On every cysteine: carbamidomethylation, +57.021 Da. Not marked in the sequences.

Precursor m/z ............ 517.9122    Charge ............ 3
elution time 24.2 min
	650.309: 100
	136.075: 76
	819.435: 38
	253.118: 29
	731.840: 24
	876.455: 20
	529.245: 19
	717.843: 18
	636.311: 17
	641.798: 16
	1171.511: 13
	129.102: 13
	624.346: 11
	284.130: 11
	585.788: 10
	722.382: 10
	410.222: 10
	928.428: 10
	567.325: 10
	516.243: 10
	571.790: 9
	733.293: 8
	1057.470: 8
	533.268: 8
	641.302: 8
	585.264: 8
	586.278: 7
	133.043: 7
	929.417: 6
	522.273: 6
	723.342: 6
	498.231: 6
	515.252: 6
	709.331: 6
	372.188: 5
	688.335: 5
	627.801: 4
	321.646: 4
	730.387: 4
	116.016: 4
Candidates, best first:
* KNEGSCGPARIEYA (prob. 0.99)
Formula: C64H102N20O23S
Calculated mass: 1550.7147 Da
Mass error: +0.0 ppm
Backbone bonds with an ion: 9 of 13
Protein's organism: Homo sapiens
Assignments:
	650.309: 100 = b12(2+)
	136.075: 76 = imm(Y)
	819.435: 38 = y7
	253.118: 29 = y2
	731.840: 24 = b13(2+)
	876.455: 20 = y8
	529.245: 19 = b10(2+)
	717.843: 18 = n/a
	636.311: 17 = n/a
	641.798: 16 = b12-NH3(2+)
	1171.511: 13 = n/a
	129.102: 13 = n/a
	624.346: 11 = n/a
	284.130: 11 = n/a
	585.788: 10 = b11(2+)
	722.382: 10 = y6
	410.222: 10 = y7(2+)
	928.428: 10 = n/a
	567.325: 10 = int(PARIE)
	516.243: 10 = b5
	571.790: 9 = n/a
	733.293: 8 = b7
	1057.470: 8 = n/a
	533.268: 8 = n/a
	641.302: 8 = b12-H2O(2+)
	585.264: 8 = n/a
	586.278: 7 = n/a
	133.043: 7 = imm(C(cam))
	929.417: 6 = n/a
	522.273: 6 = n/a
	723.342: 6 = n/a
	498.231: 6 = b5-H2O
	515.252: 6 = n/a
	709.331: 6 = n/a
	372.188: 5 = b3
	688.335: 5 = n/a
	627.801: 4 = n/a
	321.646: 4 = n/a
	730.387: 4 = int(PARIEY)
	116.016: 4 = n/a

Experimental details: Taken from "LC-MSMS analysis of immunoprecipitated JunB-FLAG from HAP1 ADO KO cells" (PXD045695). Source organism: Homo sapiens. The study asks whether N-terminal cysteine proteins are acetylated by NatA or oxidised by the oxygen-sensing enzyme ADO. Here, FLAG-tagged JunB was immunoprecipitated from ADO knockout HAP1 cells treated with control siRNA or siRNA against NAA10 or NAA20, with two biological replicates each. The JunB N-terminal acetylation status was then determined by LC-MS/MS. Experimental condition: strain: HAP1; material: cells; genotype: ADO knockout, transfected with JUNB-FLAG plasmid; health: chronic myelogenous leukemia derived cell line; treatment: non-targeting control siRNA; dose: 25 nM siRNA; medium: IMDM; extract: JUNB-FLAG immunoprecipitation (Flag-Trap), Arg-C digest. Recorded with HCD fragmentation (instrument: Orbitrap Eclipse).